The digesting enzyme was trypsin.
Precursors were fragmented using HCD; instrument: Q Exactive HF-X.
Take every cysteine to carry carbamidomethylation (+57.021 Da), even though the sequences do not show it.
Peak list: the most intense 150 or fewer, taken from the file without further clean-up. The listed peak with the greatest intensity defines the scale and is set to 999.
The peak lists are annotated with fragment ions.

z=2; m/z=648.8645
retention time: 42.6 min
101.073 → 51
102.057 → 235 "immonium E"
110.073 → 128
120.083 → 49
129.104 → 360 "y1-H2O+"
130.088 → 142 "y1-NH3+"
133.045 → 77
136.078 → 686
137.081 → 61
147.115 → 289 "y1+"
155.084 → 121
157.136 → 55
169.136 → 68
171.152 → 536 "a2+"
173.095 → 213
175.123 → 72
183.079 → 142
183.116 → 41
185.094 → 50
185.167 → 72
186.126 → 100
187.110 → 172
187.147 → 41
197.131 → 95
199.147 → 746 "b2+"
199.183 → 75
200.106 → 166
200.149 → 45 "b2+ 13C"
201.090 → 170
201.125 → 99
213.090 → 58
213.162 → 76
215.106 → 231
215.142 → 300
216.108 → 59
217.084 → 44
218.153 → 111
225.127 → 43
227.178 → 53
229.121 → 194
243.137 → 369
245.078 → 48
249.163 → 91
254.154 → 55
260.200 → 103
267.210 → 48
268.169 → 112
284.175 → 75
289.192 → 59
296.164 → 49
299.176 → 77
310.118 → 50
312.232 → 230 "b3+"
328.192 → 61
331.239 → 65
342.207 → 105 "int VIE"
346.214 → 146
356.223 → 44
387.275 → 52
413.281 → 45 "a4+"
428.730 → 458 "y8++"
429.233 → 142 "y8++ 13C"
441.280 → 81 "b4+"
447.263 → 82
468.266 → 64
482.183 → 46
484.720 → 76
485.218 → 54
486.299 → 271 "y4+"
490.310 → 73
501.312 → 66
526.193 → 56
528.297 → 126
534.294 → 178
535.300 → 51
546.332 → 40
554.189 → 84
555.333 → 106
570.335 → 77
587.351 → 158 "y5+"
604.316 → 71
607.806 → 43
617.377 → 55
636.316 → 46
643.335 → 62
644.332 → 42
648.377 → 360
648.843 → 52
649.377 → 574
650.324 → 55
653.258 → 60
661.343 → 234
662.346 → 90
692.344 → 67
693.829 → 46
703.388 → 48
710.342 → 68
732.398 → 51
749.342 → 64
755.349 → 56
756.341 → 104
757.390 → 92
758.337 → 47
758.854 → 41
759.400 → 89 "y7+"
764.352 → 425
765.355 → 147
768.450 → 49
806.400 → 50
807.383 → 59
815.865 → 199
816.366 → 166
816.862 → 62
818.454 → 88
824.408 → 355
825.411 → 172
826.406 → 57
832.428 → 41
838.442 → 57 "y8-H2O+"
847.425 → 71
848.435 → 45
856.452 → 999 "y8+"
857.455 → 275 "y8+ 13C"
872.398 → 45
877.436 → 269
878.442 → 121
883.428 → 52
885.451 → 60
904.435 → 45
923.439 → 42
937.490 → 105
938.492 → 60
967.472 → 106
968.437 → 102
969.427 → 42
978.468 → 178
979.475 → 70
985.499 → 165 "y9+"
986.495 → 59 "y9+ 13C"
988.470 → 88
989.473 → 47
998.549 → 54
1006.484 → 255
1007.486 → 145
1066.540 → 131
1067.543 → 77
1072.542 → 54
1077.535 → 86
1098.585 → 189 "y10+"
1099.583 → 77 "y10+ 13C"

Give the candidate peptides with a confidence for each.
VVIEPGDTPLEK
Conf.: very high, 98%
Close rivals: none

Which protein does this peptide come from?
DNA-directed RNA polymerase subunit beta' (rpoC, A0AAW9JXY1, Carnobacterium maltaromaticum), residues 135 to 146.

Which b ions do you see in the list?
b2, b3 and b4.